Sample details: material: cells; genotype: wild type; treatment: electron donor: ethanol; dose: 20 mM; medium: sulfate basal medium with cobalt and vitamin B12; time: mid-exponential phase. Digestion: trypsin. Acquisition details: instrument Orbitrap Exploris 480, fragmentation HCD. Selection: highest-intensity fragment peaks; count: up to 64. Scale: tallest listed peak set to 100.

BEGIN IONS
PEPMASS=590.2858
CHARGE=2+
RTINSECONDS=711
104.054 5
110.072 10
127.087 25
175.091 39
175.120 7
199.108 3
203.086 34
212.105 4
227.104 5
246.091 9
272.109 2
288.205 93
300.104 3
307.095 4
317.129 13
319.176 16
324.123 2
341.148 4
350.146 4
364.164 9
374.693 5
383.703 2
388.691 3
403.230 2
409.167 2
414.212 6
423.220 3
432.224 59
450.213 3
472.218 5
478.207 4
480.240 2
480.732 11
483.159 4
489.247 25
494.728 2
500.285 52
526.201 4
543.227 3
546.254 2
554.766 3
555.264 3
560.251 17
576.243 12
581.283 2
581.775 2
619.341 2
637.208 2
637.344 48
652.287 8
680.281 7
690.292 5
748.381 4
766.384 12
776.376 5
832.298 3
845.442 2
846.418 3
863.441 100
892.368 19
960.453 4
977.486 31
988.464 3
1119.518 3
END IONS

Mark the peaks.
175.12	y1 +R
288.21	y2 +L
403.23	y3 +D
500.29	y4 +P
637.34	y5 +H
319.18	y5^2+
766.38	y6 +E
863.44	y7 +P
432.22	y7^2+
977.49	y8 +N
489.25	y8^2+
554.77	y9^2+ +M
203.09	b2 +AM
317.13	b3 +N
543.23	b5 +PE
680.28	b6 +H
892.37	b8 +PD
748.38	y6-H2O
374.69	y6-H2O^2+
846.42	y7-NH3
423.22	y7-H2O^2+
960.45	y8-NH3
480.24	y8-H2O^2+
480.73	y8-NH3^2+
546.25	y9-NH3^2+
300.10	b3-NH3
526.20	b5-NH3
175.09	a2
652.29	a6
581.28	prec-H2O^2+
581.78	prec-NH3^2+
199.11	int. PE-CO
212.11	int. NP
227.10	int. PE
246.09	int. MN
341.15	int. NPE
350.15	int. HPD
364.16	int. PEH
478.21	int. NPEH
576.24	int. PEHPD
104.05	imm M
110.07	imm H
555.26	y9^2+ isotope

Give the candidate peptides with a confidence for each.
AMNPEHPDLR, probability 0.99